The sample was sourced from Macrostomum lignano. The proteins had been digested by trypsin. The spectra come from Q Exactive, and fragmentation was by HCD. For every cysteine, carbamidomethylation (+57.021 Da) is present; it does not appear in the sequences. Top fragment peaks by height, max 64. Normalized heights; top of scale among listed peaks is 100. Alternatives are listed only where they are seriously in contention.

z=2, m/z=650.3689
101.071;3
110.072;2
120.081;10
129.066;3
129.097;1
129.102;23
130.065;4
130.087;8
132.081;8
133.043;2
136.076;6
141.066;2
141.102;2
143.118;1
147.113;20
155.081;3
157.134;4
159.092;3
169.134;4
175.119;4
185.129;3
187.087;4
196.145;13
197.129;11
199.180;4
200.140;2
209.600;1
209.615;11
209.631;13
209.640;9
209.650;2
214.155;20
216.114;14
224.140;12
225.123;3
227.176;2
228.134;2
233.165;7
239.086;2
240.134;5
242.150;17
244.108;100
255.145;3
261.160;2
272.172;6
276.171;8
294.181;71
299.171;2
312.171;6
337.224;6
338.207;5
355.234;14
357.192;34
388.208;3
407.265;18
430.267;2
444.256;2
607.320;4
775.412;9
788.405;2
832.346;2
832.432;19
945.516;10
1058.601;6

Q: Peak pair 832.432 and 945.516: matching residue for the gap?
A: The step is 113.084; leucine or isoleucine (L/I) has residue mass 113.084 and matches it.

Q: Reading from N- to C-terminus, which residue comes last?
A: Residue: arginine (R).

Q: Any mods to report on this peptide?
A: No, there is none to report.

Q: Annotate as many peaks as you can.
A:
101.071  a(1)
136.076  imm(Y)
175.119  y(1)
214.155  a(2)
224.140  b(2)-H2O
225.123  b(2)-NH3
242.150  b(2)
255.145  y(2)-NH3
272.172  y(2)
337.224  b(3)-H2O
338.207  b(3)-NH3
355.234  b(3)
388.208  y(7)²⁺
444.256  y(4)
607.320  y(5)
775.412  y(7)
832.432  y(8)
945.516  y(9)
1058.601  y(10)

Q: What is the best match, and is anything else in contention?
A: QLLLGPAYATPR, fairly high

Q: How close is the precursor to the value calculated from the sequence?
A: Calc. m/z 650.3746, error -8.8 ppm.

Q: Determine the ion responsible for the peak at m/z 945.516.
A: What appears at m/z 945.516 is y(9), namely the last 9 residues (LGPAYATPR), charge 1+.

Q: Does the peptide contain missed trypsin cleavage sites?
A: The peptide contains none.

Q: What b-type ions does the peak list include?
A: b2 and b3.